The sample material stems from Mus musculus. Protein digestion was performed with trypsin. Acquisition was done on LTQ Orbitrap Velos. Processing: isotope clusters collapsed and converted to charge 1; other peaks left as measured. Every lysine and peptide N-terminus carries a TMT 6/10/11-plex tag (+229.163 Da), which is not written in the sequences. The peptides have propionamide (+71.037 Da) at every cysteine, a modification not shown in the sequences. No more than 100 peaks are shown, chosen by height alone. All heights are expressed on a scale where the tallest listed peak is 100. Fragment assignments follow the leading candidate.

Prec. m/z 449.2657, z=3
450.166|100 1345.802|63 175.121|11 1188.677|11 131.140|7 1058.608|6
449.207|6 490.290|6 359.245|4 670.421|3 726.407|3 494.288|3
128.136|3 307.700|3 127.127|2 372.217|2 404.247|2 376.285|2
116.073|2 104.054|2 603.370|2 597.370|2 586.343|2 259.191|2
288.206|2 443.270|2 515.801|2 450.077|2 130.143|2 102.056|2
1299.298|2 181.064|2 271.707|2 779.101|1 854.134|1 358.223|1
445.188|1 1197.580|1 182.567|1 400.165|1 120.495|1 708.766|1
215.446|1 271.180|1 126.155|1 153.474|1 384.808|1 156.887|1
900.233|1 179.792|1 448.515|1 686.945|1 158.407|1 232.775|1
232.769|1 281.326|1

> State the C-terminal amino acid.
R = arginine.

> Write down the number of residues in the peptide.
Residue count: 9.

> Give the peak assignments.
- imm(E), 102.056
- imm(M), 104.054
- reporter, 127.127
- reporter, 128.136
- reporter, 130.143
- reporter, 131.140
- y(1)+, 175.121
- y(2)-NH3+, 271.180
- y(2)+, 288.206
- b(3)++, 307.700
- y(3)+, 359.245
- b(4)++, 372.217
- p-H2O+++, 443.270
- y(4)+, 490.290
- b(6)++, 494.288
- b(8)++, 586.343
- b(3)-NH3+, 597.370
- y(5)+, 603.370
- b(4)-NH3+, 726.407
- b(7)+, 1058.608
- p+, 1345.802

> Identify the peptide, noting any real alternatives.
LRDEIMALR
Confidence: 0.99

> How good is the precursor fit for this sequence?
Calc. m/z 449.2656, error +0.2 ppm.